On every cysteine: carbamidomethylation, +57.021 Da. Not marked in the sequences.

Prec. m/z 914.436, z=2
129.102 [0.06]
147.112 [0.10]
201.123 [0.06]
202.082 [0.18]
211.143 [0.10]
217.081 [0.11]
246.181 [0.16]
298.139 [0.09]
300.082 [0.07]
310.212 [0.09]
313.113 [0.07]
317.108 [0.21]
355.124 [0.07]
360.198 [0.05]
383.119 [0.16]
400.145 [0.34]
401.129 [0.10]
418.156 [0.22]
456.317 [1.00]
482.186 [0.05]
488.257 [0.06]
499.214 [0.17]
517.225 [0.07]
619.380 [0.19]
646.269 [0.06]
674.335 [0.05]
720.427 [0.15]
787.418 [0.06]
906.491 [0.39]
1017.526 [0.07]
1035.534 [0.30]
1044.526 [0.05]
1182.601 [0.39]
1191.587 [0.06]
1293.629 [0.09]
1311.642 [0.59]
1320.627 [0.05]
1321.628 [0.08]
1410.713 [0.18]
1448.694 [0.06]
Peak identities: y4+ 456.317 | y11+ 1311.642 | y8+ 906.491 | y10+ 1182.601 | b4-H2O+ 400.145 | y9+ 1035.534 | b4+ 418.156 | b3+ 317.108 | y5+ 619.380 | y12+ 1410.713 | b2+ 202.082 | b5-H2O+ 499.214 | y2+ 246.181 | y6+ 720.427 | internal DT 217.081 | internal PL 211.143 | y1+ 147.112 | b4-NH3+ 401.129 | y11-H2O+ 1293.629 | internal PLV 310.212 | b5+ 517.225 | y9-H2O+ 1017.526 | b3-NH3+ 300.082 | y1-H2O+ 129.102 | b6+ 646.269 | internal TV 201.123
Putative peptide: SNDTVEFEGETYPLVK
Estimated probability: 0.99
Formula: C81H122N18O30 | Calculated mass: 1826.8574 Da | Share of listed intensity explained: 85% | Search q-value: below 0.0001 | Neutral mass: 1826.857 Da | Order not shown by the fragments: S1-N2, G9-E10, P13-L14

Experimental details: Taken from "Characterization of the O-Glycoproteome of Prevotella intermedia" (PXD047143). The biological material was derived from Prevotella intermedia ATCC 25611 = DSM 20706. Recorded for this sample: strain: ATCC 25611. The digesting enzyme was trypsin. Measured on Orbitrap Fusion Lumos.